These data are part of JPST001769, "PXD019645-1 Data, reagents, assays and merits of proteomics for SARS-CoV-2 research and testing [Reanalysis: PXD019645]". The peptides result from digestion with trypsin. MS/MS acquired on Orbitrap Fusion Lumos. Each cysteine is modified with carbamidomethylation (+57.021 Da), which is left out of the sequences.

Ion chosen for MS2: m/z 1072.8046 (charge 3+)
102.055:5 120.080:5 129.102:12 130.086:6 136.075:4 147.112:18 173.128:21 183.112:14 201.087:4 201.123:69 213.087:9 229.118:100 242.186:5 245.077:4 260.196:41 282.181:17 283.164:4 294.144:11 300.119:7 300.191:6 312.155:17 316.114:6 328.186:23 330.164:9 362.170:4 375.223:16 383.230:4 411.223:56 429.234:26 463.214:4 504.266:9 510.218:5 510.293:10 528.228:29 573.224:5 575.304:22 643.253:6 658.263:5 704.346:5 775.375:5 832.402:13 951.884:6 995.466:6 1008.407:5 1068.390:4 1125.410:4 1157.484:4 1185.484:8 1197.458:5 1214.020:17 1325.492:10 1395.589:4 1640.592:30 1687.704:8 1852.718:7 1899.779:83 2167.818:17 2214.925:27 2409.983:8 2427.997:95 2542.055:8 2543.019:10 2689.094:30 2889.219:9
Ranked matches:
#1 VEVTVFDPDSLDPDRCESCYGAEAEDIK | confident, 99%
PTMs: only the fixed ones | Molecular formula: C135H206N34O53S2 | Error: +0.3 ppm | Bond coverage: 16 of 27 | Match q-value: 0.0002 | Neutral mass: 3215.392 Da
Identified fragments:
b2+: 229.118
y16+: 1899.779
a2+: 201.123
b4-H2O+: 411.223
y2+: 260.196
y23+: 2689.094
PDSLD internal: 528.228
y19+: 2214.925
b4+: 429.234
b3+: 328.186
y5+: 575.304
y1+: 147.112
EVT-H2O internal: 312.155
y3+: 375.223
y8+: 832.402
y1-H2O+: 129.102
b5-H2O+: 510.293
EVT internal: 330.164
y25+: 2889.219
y4+: 504.266
DP internal: 213.087
y21-NH3+: 2409.983
y14+: 1687.704
PDS internal: 300.119
y9+: 995.466
a3+: 300.191
AED internal: 316.114
y1-NH3+: 130.086
y6+: 704.346
PDRCE internal: 658.263
imm(F): 120.080
imm(E): 102.055
y2-H2O+: 242.186
y7+: 775.375
VFD internal: 362.170
AE internal: 201.087
ED internal: 245.077
imm(Y): 136.075